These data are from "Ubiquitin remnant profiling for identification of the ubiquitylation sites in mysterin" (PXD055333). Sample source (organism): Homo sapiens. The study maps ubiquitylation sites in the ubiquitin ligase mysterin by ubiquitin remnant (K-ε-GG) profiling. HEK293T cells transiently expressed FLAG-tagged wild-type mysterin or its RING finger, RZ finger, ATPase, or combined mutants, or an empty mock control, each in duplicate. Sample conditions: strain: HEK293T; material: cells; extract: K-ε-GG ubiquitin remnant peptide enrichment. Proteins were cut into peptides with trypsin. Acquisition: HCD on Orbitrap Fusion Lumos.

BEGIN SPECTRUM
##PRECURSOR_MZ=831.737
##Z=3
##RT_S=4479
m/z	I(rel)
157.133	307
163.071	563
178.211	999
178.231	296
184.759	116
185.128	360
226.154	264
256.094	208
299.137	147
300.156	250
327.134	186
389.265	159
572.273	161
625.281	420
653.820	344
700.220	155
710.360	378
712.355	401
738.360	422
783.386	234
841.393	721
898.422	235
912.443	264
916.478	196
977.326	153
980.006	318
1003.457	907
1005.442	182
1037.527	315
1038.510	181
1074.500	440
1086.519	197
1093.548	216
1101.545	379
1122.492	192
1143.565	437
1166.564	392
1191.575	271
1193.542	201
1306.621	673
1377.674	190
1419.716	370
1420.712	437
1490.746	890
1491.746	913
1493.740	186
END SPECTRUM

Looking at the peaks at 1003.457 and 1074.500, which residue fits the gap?
They sit 71.043 apart, and that matches alanine (A) (residue mass 71.037).

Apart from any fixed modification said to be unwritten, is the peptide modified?
Yes, it bears a diglycine remnant of ubiquitin on K8.

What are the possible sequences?
IADMGHLK(+114.04)YYLAPKIEDEEGS 99%

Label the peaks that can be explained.
  163.07 y2 +GS
  1003.46 y9
  1074.50 y10 +A
  185.13 b2 +IA
  300.16 b3 +D
  625.28 b6 +MGH
  738.36 b7 +L
  1143.57 b9 +K(+114.04)Y
  1306.62 b10 +Y
  653.82 b10++
  1419.72 b11 +L
  710.36 b11++
  1490.75 b12 +A
  1101.55 b18++
  157.13 a2
  226.15 int PK
  299.14 int YY-CO
  327.13 int YY
  712.36 int PKIEDE
  1420.71 b11 M+1
  1491.75 b12 M+1

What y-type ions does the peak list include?
y2, y9 and y10.

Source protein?
Proliferating cell nuclear antigen (PCNA, P12004), residues 241 to 261.